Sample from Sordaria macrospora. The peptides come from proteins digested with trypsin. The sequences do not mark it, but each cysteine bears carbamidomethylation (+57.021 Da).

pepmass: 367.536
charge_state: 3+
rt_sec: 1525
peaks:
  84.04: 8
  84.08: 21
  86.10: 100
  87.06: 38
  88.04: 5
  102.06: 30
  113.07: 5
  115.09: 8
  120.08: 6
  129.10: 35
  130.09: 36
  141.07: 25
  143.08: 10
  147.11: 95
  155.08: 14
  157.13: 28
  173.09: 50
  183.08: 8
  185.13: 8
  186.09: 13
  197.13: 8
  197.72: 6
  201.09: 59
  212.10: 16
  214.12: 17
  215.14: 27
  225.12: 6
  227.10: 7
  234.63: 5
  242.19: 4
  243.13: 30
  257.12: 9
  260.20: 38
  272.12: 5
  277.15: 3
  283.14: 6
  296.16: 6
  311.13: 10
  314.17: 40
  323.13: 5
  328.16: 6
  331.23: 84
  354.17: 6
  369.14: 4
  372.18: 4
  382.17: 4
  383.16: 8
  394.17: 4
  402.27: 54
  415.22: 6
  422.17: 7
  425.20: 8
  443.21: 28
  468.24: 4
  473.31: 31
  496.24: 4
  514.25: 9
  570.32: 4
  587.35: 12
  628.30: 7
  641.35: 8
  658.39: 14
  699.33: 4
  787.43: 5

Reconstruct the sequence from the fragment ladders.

The neutral mass of the precursor (m/z 367.536, 3+) is 1099.586 Da.

y ions, from the C-terminus, starting at water plus a proton (19.018):
y1 147.11: +128.09 = K
y2 260.20: +113.09 = L/I
y3 331.23: +71.03 = A
y4 402.27: +71.04 = A
y5 473.31: +71.04 = A
y6 587.35: +114.04 = N
y7 658.39: +71.04 = A
y8 787.43: +129.04 = E
Beyond the last y ion, up to the whole peptide (MH+): 313.16 = a gap that this step does not resolve

Beginning at a proton (1.007), read the b ions from the N-terminus:
b2 201.09: +200.08 = perhaps A + E (order unknown)
b3 314.17: +113.08 = L/I
b4 443.21: +129.04 = E
b5 514.25: +71.04 = A
b6 628.30: +114.05 = N
b7 699.33: +71.03 = A

That gives [gap 200.08]LEANAAALK; these steps do not settle the rest. Read L as L or I.

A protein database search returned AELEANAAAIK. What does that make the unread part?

200.08 Da is AE, whose residues add up to 200.080.
The whole peptide comes to 1099.587 Da, against 1099.586 measured.

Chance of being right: 0.99
Labelled peaks:
ion	m/z
y1	147.11
y2	260.20
y3	331.23
y4	402.27
y5	473.31
y6	587.35
y7	658.39
y8	787.43
b2	201.09
b3	314.17
b4	443.21
b5	514.25
b6	628.30
b7	699.33
y1-H2O	129.10
y1-NH3	130.09
y2-H2O	242.19
y6-NH3	570.32
y7-NH3	641.35
b2-H2O	183.08
b3-H2O	296.16
b4-H2O	425.20
b5-H2O	496.24
a2	173.09
a4	415.22
AA-CO internal	115.09
AA internal	143.08
AI-CO internal	157.13
AI internal	185.13
AN internal	186.09
AAA internal	214.12
EL-CO internal	215.14
EL-H2O internal	225.12
EL internal	243.13
ANA internal	257.12
ANAA internal	328.16
ELE internal	372.18
imm E-H2O	84.04
imm K-NH3	84.08
imm L/I	86.10
imm N	87.06
imm E	102.06